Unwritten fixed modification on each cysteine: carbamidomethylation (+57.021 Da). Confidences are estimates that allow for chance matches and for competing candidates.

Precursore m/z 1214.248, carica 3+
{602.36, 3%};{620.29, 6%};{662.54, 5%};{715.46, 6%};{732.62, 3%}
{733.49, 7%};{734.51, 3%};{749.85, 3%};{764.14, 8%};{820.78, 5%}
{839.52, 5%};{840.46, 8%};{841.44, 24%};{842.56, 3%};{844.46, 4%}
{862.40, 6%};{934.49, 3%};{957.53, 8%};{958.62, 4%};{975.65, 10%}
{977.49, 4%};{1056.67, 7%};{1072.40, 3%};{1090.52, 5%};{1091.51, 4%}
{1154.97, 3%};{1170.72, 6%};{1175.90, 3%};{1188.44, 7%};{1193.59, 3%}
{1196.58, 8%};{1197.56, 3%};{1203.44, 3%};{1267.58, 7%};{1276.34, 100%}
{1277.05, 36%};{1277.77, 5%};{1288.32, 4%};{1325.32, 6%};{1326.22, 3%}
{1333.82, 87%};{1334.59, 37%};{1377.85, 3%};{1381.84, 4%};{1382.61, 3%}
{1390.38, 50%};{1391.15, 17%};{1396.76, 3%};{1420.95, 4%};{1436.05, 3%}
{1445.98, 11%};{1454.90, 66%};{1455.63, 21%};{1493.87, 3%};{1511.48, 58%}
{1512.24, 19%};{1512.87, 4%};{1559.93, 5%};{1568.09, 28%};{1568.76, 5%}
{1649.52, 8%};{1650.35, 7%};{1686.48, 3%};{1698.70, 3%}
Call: GSQAYLIELDPNEVDEVELPNRQESEYYNVK
Confidence: 99%
Cleavages seen: 11 of 30
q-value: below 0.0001
Observed mass: 3639.722 Da
Residues whose order the peaks leave open: G1-A4, P11-V14, D15-E16, V17-L19, P20-Y27, Y28-K31
Assignments:
{602.36, 3%} (b6-H2O);{620.29, 6%} (b6);{662.54, 5%} (n/a);{715.46, 6%} (n/a);{732.62, 3%} (n/a)
{733.49, 7%} (b7);{734.51, 3%} (b7 isotope);{749.85, 3%} (n/a);{764.14, 8%} (y12++);{820.78, 5%} (n/a)
{839.52, 5%} (n/a);{840.46, 8%} (n/a);{841.44, 24%} (n/a);{842.56, 3%} (n/a);{844.46, 4%} (b8-H2O)
{862.40, 6%} (b8);{934.49, 3%} (y15++);{957.53, 8%} (b9-H2O);{958.62, 4%} (b9-H2O isotope);{975.65, 10%} (b9)
{977.49, 4%} (n/a);{1056.67, 7%} (y17++);{1072.40, 3%} (n/a);{1090.52, 5%} (b10);{1091.51, 4%} (b10 isotope)
{1154.97, 3%} (n/a);{1170.72, 6%} (n/a);{1175.90, 3%} (n/a);{1188.44, 7%} (n/a);{1193.59, 3%} (n/a)
{1196.58, 8%} (n/a);{1197.56, 3%} (n/a);{1203.44, 3%} (n/a);{1267.58, 7%} (n/a);{1276.34, 100%} (y21++)
{1277.05, 36%} (n/a);{1277.77, 5%} (n/a);{1288.32, 4%} (n/a);{1325.32, 6%} (n/a);{1326.22, 3%} (n/a)
{1333.82, 87%} (y22++);{1334.59, 37%} (n/a);{1377.85, 3%} (n/a);{1381.84, 4%} (n/a);{1382.61, 3%} (n/a)
{1390.38, 50%} (y23++);{1391.15, 17%} (n/a);{1396.76, 3%} (n/a);{1420.95, 4%} (n/a);{1436.05, 3%} (n/a)
{1445.98, 11%} (y24-H2O++ or y24-NH3++);{1454.90, 66%} (y24++);{1455.63, 21%} (n/a);{1493.87, 3%} (n/a);{1511.48, 58%} (y25++)
{1512.24, 19%} (n/a);{1512.87, 4%} (n/a);{1559.93, 5%} (b27++);{1568.09, 28%} (y26++);{1568.76, 5%} (n/a)
{1649.52, 8%} (y27++);{1650.35, 7%} (n/a);{1686.48, 3%} (n/a);{1698.70, 3%} (n/a)

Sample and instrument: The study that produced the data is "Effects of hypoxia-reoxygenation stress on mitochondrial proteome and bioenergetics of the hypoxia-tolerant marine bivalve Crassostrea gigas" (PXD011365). The sample analysed here came from Magallana gigas. Recorded for this sample: material: gill mitochondria; extract: phosphoprotein-enriched mitochondrial proteins. Digestion enzyme: trypsin. Fragment m/z values are accurate only to about 0.5.